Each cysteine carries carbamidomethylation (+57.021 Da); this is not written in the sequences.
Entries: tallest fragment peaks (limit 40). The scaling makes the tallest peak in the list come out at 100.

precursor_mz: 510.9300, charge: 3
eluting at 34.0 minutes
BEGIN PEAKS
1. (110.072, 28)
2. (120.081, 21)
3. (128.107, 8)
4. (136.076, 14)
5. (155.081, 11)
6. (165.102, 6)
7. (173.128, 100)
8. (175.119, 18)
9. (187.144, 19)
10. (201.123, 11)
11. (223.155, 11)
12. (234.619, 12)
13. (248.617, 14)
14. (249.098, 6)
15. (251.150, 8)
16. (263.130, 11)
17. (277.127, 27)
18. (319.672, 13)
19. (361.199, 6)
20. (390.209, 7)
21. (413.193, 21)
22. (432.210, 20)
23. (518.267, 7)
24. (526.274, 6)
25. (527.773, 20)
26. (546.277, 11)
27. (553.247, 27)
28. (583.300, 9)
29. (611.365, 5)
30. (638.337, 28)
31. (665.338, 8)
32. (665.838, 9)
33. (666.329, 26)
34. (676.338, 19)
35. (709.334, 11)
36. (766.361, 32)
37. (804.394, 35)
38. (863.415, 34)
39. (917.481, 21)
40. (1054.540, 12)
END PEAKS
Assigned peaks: y1 at 175.119; y3 at 390.209; y4 at 518.267; y6 at 676.338; y7 at 804.394; y8 at 917.481; y9 at 1054.540; y9^2 at 527.773; y11^2 at 665.338; b2 at 201.123; a2 at 173.128; internal-HI-CO at 223.155; internal-HI at 251.150; internal-FQH at 413.193; internal-IFQH at 526.274; Imm-H at 110.072; Imm-F at 120.081; y11^2 isotope at 665.838
Interpretation: SIFQHIQSAQSQR via the M+1 peak (confidence 0.85)
Mods: none | Calculated monoisotopic mass: 1528.7746 Da | Explained intensity: 51% | Bonds covered: 8 of 12 | Source protein: Thyroid hormone receptor-associated protein 3 (THRAP3, Q9Y2W1) | Organism: Homo sapiens | Order taken from the database: S1-I2, F3-Q4, S8-A9, S11-Q12

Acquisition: Source species: Homo sapiens. Experimental condition: material: peripheral blood mononuclear cells; treatment: inflammatory stimulation plus dexamethasone; extract: nuclear proteins; method: Q Exactive LC-MS/MS. For digestion, trypsin was used. These are HCD spectra.